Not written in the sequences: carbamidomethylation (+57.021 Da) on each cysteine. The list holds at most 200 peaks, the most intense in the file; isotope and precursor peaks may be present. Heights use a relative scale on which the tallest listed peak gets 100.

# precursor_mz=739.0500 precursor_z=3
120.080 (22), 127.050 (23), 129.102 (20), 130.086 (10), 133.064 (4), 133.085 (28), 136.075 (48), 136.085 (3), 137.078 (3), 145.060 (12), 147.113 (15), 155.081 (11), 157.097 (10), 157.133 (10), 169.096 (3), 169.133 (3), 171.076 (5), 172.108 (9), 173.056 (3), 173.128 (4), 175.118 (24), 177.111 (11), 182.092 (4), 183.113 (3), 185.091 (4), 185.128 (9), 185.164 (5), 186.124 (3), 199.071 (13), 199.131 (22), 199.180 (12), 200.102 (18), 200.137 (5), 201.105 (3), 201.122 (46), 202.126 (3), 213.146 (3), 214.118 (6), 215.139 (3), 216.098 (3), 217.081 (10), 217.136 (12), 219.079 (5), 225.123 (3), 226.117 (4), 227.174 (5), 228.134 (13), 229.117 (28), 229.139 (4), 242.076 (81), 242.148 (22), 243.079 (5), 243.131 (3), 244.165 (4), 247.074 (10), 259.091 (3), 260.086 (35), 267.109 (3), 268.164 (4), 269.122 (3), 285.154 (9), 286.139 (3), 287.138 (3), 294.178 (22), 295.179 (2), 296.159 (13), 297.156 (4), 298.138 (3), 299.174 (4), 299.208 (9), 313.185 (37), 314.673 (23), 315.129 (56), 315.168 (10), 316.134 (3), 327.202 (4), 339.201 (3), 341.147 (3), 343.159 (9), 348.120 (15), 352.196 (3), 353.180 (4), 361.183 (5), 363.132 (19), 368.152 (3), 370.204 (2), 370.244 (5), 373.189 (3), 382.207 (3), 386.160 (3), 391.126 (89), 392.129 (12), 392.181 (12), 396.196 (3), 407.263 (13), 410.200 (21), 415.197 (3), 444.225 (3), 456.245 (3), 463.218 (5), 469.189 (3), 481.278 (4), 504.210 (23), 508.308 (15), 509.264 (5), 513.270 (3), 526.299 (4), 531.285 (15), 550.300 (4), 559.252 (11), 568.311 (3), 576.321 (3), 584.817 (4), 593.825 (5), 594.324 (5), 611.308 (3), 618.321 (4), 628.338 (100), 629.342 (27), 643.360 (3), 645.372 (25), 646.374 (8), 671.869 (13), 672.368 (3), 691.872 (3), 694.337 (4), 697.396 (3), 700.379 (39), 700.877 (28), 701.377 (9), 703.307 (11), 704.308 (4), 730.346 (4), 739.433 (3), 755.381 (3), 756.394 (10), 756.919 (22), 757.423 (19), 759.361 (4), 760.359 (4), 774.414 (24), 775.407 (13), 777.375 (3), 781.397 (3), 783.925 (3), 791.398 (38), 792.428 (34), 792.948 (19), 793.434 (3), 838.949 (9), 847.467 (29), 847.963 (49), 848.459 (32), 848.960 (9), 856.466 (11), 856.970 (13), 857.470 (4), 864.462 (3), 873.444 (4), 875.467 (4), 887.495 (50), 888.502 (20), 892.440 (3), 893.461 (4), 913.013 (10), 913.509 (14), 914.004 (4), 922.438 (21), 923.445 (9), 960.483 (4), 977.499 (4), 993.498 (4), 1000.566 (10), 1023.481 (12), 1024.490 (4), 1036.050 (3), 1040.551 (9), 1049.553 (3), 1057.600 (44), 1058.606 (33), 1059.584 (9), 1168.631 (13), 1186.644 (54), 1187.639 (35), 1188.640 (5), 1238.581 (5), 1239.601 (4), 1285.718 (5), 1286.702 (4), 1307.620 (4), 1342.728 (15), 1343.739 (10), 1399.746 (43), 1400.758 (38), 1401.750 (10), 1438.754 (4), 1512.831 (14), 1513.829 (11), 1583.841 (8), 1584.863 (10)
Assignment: [Carbamyl]-TDMIQALGGVEGILEHTLFK
Estimated confidence: 0.99
Modified residues: carbamylation on the N-terminus; Calculated monoisotopic mass: 2214.1355 Da; Precursor error: -3.3 ppm; Explained intensity: 68%; Taxon: Homo sapiens; Observed mass: 2214.128 Da; Residues the ladder does not order: none
Labelled peaks: Imm-F at 120.080, y1-H2O at 129.102, y1-NH3 at 130.086, b1 at 145.060, y1 at 147.113, int GV at 157.097, int AL-CO at 157.133, int QA-CO at 172.108, int AL at 185.128, int IL-CO at 199.180, int QA at 200.102, int QA isotope at 201.105, int VE-CO at 201.122, int VE-CO isotope at 202.126, int GGV at 214.118, int TL at 215.139, int DM-CO at 219.079, int LE-H2O at 225.123, int IL at 227.174, int LGG at 228.134, int VE at 229.117, int LGG isotope at 229.139, b2-H2O at 242.076, int IQ at 242.148, b2-H2O isotope at 243.079, int LE at 243.131, int DM at 247.074, b2 at 260.086, int EH at 267.109, int GVE at 286.139, y2 at 294.178, y2 isotope at 295.179, int IQA at 313.185, y5-NH3++ at 314.673, int LGGV at 327.202, int GGVE at 343.159, int HTL at 352.196, a3 at 363.132, int EHT at 368.152, int QALG at 370.204, int MIQ at 373.189, b3 at 391.126, b3 isotope at 392.129, y3 at 407.263, int MIQA at 444.225, b4 at 504.210, y4 at 508.308, y10-H2O++ at 584.817, y10++ at 593.825, y10++ isotope at 594.324, y5-NH3 at 628.338, y5-NH3 isotope at 629.342, y11++ at 643.360, y5 at 645.372, y5 isotope at 646.374, y12++ at 671.869, y12++ isotope at 672.368, y13-NH3++ at 691.872, y13++ at 700.379, y13++ isotope at 700.877, y13++ 2nd isotope at 701.377, b6 at 703.307, b6 isotope at 704.308, y6-H2O at 756.394, y14++ at 756.919, y14++ isotope at 757.423, y6 at 774.414, y15-NH3++ at 783.925, y15++ at 792.428, y16-H2O++ at 847.467, y16-NH3++ at 847.963, y16-NH3++ isotope at 848.459, y16-NH3++ 2nd isotope at 848.960, y16++ at 856.466, y16++ isotope at 856.970, y16++ 2nd isotope at 857.470, y7 at 887.495, y7 isotope at 888.502, y17++ at 913.013, y17++ isotope at 913.509, y17++ 2nd isotope at 914.004, y8 at 1000.566, y19++ at 1036.050, y9 at 1057.600, y9 isotope at 1058.606, y10-H2O at 1168.631, y10 at 1186.644, y10 isotope at 1187.639, y10 2nd isotope at 1188.640, y11 at 1285.718, y12 at 1342.728, y12 isotope at 1343.739, y13 at 1399.746, y13 isotope at 1400.758, y13 2nd isotope at 1401.750, y14 at 1512.831, y14 isotope at 1513.829

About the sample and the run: The material is from Homo sapiens. Experimental condition: run type: fraction series; strain: HEK293; material: cells; dose: 1 mg peptide; fraction: 01. Proteins were cut into peptides with trypsin. Fragmentation was carried out by HCD.